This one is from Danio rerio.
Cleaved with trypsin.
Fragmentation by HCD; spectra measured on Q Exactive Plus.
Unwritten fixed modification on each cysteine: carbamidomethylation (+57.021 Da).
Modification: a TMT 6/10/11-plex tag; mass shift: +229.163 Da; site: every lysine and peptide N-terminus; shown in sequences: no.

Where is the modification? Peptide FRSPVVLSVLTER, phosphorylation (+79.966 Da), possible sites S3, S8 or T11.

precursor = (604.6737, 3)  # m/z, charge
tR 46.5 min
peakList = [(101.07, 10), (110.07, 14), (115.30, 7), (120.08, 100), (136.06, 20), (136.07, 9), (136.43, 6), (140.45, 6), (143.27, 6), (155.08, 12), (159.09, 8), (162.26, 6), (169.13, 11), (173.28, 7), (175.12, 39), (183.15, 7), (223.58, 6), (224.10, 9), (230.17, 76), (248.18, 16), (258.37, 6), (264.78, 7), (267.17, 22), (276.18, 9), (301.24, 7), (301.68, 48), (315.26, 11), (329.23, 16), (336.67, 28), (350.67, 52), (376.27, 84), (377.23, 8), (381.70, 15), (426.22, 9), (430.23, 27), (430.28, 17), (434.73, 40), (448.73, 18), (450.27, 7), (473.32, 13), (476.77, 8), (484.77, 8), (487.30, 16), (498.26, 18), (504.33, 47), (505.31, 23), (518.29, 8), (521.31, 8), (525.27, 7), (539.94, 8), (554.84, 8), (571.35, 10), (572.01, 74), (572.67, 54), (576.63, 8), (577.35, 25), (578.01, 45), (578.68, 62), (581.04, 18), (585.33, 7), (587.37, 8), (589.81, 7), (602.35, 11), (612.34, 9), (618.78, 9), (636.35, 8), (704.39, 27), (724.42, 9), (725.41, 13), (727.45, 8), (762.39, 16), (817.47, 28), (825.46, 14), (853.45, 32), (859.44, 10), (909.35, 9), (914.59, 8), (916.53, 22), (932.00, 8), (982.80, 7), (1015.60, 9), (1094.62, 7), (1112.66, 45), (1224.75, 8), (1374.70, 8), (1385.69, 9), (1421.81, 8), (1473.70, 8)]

Modification site S3, peptide FRS(+79.97)PVVLSVLTER. Evidence: b(3)++ at 350.67, y(7)+ at 817.47 and y(10)+ at 1112.66. Fits S3. Does not fit S8. The observation of b(3)++ at 350.67, y(7)+ at 817.47 and y(10)+ at 1112.66 is consistent with S3 and inconsistent with T11.

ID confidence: 99%
Explained peaks:
y(1)+ 175.12
y(4)+ 518.29
y(6)+ 704.39
y(7)+ 817.47
y(8)+ 916.53
y(9)+ 1015.60
y(10)+ 1112.66
b(1)+ 377.23
b(2)++ 267.17
b(3)++ 350.67
b(5)++ 448.73
b(6)++ 498.26
b(3)-H3PO4+ 602.35
b(3)-H3PO4++ 301.68
p-H3PO4+++ 572.01
immonium F 120.08
cleaved tag 230.17